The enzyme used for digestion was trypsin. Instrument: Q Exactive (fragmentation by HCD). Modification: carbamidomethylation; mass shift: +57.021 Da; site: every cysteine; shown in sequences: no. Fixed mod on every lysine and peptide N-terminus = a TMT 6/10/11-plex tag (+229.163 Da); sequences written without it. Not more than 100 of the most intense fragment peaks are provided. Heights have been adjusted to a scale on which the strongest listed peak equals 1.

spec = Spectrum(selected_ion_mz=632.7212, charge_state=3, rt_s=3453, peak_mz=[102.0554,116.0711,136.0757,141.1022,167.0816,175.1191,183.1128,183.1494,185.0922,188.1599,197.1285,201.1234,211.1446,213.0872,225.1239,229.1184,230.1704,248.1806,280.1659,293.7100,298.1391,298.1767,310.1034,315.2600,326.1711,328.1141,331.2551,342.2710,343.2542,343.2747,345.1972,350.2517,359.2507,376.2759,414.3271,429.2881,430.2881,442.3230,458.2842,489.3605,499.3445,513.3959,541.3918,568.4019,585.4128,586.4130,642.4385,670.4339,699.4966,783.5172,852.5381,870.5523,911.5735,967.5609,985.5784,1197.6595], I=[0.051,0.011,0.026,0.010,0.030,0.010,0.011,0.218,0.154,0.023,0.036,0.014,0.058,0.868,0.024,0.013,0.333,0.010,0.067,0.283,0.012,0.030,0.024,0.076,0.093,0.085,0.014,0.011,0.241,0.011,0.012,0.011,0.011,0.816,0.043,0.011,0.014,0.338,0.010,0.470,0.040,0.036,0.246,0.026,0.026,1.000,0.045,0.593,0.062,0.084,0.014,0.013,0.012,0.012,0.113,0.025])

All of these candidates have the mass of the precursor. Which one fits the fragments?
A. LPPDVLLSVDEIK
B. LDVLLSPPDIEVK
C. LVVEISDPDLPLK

The answer is C.

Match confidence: 0.99
What each peak is:
y3	586.4130
int DP	213.0872
y1	376.2759
b4	670.4339
y2	489.3605
b2	442.3230
tag ion	230.1704
y3^2+	293.7100
b3	541.3918
b1	343.2542
int LP-28	183.1494
int DP-28	185.0922
b7	985.5784
int PDL	326.1711
int DPD	328.1141
b5	783.5172
a1	315.2600
y4	699.4966
int LP	211.1446
immonium E	102.0554
a4	642.4385
a2	414.3271
a3	513.3959
y3-18	568.4019
b9	1197.6595
int IS	201.1234
b6-18	852.5381
b6	870.5523
int VE	229.1184
y6	911.5735
b7-18	967.5609
y4^2+	350.2517
y1-17	359.2507
int IS-18	183.1128